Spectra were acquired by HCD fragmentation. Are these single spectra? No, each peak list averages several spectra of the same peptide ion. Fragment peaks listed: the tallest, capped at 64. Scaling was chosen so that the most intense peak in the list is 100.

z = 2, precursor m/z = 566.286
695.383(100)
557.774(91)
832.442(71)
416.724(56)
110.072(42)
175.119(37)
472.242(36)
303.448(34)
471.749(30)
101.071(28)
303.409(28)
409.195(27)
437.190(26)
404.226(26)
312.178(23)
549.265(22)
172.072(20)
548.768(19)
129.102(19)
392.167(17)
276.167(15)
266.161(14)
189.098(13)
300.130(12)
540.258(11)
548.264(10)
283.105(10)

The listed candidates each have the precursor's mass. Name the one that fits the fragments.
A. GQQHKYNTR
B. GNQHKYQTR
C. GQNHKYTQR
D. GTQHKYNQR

The answer is GNQHKYQTR, option B.

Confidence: 99%
What each peak is: 101.07 = Q immonium; 110.07 = H immonium; 172.07 = b2; 175.12 = y1; 266.16 = HK internal; 276.17 = y2; 283.11 = b3-NH3; 300.13 = b3; 404.23 = y3; 409.20 = a4; 416.72 = y6 2+; 437.19 = b4; 471.75 = y7-H2O 2+; 472.24 = y7-NH3 2+; 557.77 = p-NH3 2+; 695.38 = y5; 832.44 = y6